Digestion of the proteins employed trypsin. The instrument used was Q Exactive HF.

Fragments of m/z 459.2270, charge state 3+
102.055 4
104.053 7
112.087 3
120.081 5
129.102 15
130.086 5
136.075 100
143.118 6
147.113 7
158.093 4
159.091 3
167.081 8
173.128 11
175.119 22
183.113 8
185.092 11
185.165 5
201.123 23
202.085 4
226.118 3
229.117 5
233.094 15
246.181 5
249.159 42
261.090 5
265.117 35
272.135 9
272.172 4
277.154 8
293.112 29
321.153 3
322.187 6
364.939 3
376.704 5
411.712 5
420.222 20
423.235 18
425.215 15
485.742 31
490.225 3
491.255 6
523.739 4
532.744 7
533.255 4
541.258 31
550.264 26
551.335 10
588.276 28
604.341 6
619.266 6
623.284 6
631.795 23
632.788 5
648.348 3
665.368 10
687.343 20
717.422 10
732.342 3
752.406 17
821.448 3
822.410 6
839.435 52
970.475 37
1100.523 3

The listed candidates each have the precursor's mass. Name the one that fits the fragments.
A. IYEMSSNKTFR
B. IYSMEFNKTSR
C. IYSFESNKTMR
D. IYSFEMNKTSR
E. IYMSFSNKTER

The answer is A. Count the b and y ions that match: 14 for A, 6 for B, 4 for C, 4 for D and 4 for E.

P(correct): 0.99
Fragment assignments: 102.055 = imm(E), 104.053 = imm(M), 112.087 = imm(R-NH3), 120.081 = imm(F), 136.075 = imm(Y), 158.093 = y1-NH3, 175.119 = y1, 233.094 = internal EM-CO, 249.159 = a2, 261.090 = internal EM, 265.117 = internal YE-CO, 277.154 = b2, 293.112 = internal YE, 322.187 = y2, 376.704 = y6++, 411.712 = y7-NH3++, 420.222 = y7++, 423.235 = y3, 485.742 = y8++, 541.258 = y9-H2O++, 550.264 = y9++, 551.335 = y4, 623.284 = y10-NH3++, 631.795 = y10++, 648.348 = y5-NH3, 665.368 = y5, 752.406 = y6, 822.410 = y7-NH3, 839.435 = y7, 970.475 = y8